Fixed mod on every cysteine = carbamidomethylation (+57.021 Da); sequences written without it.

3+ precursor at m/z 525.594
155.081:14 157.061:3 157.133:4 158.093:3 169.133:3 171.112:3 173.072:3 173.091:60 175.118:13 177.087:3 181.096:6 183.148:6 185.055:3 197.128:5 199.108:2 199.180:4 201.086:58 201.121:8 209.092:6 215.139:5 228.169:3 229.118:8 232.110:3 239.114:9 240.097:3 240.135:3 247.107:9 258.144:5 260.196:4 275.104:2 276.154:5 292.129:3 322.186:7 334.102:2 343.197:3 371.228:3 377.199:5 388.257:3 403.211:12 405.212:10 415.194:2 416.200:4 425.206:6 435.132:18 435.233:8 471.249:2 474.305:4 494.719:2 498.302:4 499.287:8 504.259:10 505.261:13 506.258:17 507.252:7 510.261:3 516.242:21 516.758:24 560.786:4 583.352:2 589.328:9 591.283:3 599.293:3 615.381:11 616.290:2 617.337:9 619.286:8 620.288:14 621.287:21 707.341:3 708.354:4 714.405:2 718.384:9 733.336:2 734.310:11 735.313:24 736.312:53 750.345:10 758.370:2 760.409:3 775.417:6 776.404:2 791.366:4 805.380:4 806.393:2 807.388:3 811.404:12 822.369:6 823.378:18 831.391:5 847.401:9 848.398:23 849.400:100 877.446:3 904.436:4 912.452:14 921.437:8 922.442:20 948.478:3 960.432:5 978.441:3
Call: EPVETAVVNDDKMK, 0.90
Intensity explained: 18% | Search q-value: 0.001 | From protein: Anamorsin (Ciapin1, G3HIL4) | Residues: 97-110 | Organism: Cricetulus griseus | Neutral mass: 1573.760 Da
Ion assignments:
y6 750.345
y7 +V 849.400
y7++ 425.206
y8 +V 948.478
y9++ +A 510.261
y10++ +T 560.786
y7-H2O 831.391
y7-H2O++ 416.200
b2-H2O 209.092
b7-H2O 708.354
b9-NH3 922.442
a2 199.108
Apparently also in the isolation window: AELDDTPMR (2+, m/z 524.24): y1 175.118, b2 201.086, y3 403.211, y4 504.259, y5 619.286, y6 734.310

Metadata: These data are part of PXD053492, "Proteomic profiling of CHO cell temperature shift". Sample organism: Cricetulus griseus. The sample: strain: CHO-K1 (monoclonal antibody producing); material: cells; medium: SFM-II; treatment: temperature shift to 31 °C. Enzyme: trypsin. Recorded with HCD fragmentation (instrument: Orbitrap Eclipse).